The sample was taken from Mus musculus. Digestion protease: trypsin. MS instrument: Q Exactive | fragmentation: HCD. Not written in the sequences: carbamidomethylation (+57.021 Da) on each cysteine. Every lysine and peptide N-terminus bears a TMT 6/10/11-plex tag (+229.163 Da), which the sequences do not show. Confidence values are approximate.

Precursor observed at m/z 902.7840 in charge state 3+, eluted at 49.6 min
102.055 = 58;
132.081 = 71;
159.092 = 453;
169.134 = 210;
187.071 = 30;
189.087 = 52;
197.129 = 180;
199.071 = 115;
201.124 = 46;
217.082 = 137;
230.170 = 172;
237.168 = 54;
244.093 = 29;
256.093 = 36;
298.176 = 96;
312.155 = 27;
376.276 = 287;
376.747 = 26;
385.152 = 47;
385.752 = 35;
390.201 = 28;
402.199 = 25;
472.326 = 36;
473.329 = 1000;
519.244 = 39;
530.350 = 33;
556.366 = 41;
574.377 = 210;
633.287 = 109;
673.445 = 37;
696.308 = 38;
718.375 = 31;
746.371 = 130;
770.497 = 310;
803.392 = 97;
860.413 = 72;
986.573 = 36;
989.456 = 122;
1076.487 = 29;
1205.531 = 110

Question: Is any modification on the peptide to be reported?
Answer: No modifications to list.

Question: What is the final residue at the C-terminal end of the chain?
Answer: Lysine, symbol K.

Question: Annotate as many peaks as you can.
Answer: 376.276 y1, 473.329 y2, 237.168 y2++, 574.377 y3, 673.445 y4, 770.497 y5, 385.752 y5++, 986.573 y7, 390.201 b1, 519.244 b2, 633.287 b3, 746.371 b4, 803.392 b5, 860.413 b6, 989.456 b7, 1076.487 b8, 1205.531 b9, 556.366 y3-H2O, 376.747 y5-H2O++, 718.375 a4, 169.134 internal PV-CO, 187.071 internal GE, 189.087 internal ES-CO, 197.129 internal PV, 199.071 internal ES-H2O, 201.124 internal IS, 217.082 internal ES, 244.093 internal EN, 298.176 internal PVT, 102.055 imm E, 159.092 imm W, 230.170 tag ion

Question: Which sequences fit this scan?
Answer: {"CENLGGESEWSEISEPVTPK": "near certain, 99%"}

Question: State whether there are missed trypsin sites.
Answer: Missed cleavages: none.

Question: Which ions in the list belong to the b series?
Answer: b1, b2, b3, b4, b5, b6, b7, b8 and b9.

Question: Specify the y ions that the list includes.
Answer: y1, y2, y3, y4, y5 and y7.